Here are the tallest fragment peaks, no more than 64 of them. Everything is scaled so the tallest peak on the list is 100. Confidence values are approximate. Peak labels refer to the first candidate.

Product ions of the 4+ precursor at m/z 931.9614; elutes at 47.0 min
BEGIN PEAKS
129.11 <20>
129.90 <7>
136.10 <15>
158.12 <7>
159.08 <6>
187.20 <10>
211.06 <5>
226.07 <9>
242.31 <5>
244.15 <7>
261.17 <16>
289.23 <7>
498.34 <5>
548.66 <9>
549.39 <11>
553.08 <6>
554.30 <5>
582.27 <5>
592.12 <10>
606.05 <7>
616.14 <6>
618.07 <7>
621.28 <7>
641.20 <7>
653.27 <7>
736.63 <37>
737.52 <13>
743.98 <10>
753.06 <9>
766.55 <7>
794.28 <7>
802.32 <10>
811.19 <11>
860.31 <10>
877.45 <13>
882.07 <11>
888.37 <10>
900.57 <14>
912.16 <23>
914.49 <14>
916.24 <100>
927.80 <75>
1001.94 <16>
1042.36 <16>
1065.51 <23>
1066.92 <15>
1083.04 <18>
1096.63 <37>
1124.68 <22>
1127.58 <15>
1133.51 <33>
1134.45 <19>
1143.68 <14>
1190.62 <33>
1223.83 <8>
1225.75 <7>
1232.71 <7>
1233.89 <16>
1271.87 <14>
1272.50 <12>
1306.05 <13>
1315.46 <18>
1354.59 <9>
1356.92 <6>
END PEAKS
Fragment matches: 641.20 (y5), 1096.63 (y9), 187.20 (b2 +VS), 653.27 (b6), 1083.04 (b19^2), 1133.51 (b20^2 +T), 1271.87 (b22^2 +LY), 1315.46 (b23^2 +S), 158.12 (y1-17), 498.34 (b5-18), 1306.05 (b23-18^2), 1354.59 (b24-18^2), 877.45 (b15^2 or b23^3), 1124.68 (b20-18^2 or b10-17), 927.80 (prec-18^4), 136.10 (immonium Y)
Candidate peptides:
1. VSDTIHPNNYLIRTEPEQGTLYSPEQTSLHER 90%
Modifications: none | Calculated mass: 3723.8129 Da | Share of listed intensity explained: 32% | Bond coverage: 7 of 31 | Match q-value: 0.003 | Protein: Plakophilin-4 (Pkp4, Q3UIX3) | Position in protein: 105-136 | Precursor neutral mass: 3723.816 Da | Residues whose order the peaks leave open: V1-S2, D3-H6, P7-G19, L21-Y22, P24-T27, S28-R32

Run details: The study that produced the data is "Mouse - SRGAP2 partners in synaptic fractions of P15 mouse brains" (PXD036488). Sample origin: Mus musculus. Experimental condition: strain: Swiss; material: brain synaptic membrane fraction; time: postnatal day 15; extract: co-immunoprecipitation, on-bead tryptic digest. Digestion protease: trypsin. The instrument was Orbitrap Fusion, and the fragmentation method was HCD. Low-resolution MS/MS; allow 0.5 m/z on fragment masses.